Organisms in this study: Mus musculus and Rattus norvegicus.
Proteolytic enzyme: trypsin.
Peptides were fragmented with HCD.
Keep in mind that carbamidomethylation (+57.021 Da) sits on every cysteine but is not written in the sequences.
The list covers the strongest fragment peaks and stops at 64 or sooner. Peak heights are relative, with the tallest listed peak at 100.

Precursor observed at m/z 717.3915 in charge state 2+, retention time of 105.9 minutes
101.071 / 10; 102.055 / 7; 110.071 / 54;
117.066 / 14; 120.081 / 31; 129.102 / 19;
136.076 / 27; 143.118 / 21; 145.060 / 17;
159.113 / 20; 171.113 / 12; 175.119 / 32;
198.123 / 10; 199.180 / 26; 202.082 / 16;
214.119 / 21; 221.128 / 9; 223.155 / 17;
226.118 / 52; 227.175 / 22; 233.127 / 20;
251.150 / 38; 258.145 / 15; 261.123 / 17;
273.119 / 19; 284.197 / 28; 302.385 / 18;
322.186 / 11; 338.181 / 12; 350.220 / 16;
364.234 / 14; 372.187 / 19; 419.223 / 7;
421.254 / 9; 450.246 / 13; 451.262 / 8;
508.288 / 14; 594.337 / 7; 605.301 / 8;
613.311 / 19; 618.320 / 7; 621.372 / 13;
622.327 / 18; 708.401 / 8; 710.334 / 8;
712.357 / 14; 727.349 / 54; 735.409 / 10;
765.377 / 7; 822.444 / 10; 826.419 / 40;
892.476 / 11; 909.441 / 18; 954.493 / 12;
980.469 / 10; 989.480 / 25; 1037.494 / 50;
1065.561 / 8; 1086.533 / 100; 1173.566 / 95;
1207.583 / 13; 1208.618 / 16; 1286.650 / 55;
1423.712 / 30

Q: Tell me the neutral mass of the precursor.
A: That works out to 1432.768 Da: (m/z − 1.00728) × 2.

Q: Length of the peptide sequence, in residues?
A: Length: 14 residues.

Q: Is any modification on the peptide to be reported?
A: None.

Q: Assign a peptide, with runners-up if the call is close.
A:
1. LLGIGAGSFSINER, secure, 99%

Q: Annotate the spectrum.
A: E immonium (102.055), F immonium (120.081), y1 (175.119), a2 (199.180), b2 (227.175), b3 (284.197), y5 (618.320), y8 (909.441), y9 (980.469), y10 (1037.494)

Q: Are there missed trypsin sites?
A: Zero.

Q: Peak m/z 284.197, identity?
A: m/z: 284.197 | Ion: b3 | Description: the first 3 residues (LLG), charge 1+

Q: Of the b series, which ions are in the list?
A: b2 and b3.

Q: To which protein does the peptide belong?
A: Cadherin 19, type 2 (Cdh19, E9Q3A7, Mus musculus), residues 80 to 93.